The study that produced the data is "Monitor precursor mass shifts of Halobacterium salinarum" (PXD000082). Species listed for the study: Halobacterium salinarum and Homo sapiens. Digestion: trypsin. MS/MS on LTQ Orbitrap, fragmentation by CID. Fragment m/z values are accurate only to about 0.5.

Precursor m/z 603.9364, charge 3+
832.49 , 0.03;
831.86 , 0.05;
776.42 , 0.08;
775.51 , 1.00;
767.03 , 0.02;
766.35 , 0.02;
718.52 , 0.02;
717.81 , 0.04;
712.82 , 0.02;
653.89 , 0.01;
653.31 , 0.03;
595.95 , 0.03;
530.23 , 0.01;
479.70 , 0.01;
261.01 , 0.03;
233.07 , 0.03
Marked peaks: 595.95 -> y11++; 717.81 -> y13++ +ED; 775.51 -> y14++ +D; 831.86 -> y15++ +L; 261.01 -> b2+ +FL; 766.35 -> y14-H2O++; 233.07 -> a2+
Candidates:
#1 FLDEDMTSDHNVTTGK (99%)
Modifications: none | Theoretical neutral mass: 1808.7887 Da | Precursor error: -0.7 ppm | Intensity explained: 83% | Bond coverage: 4 of 15 | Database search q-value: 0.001 | From protein: CTP synthase (pyrG, Q9HP32) | Organism: Halobacterium salinarum | Neutral mass: 1808.787 Da | Residues whose order the peaks leave open: E4-D5, M6-K16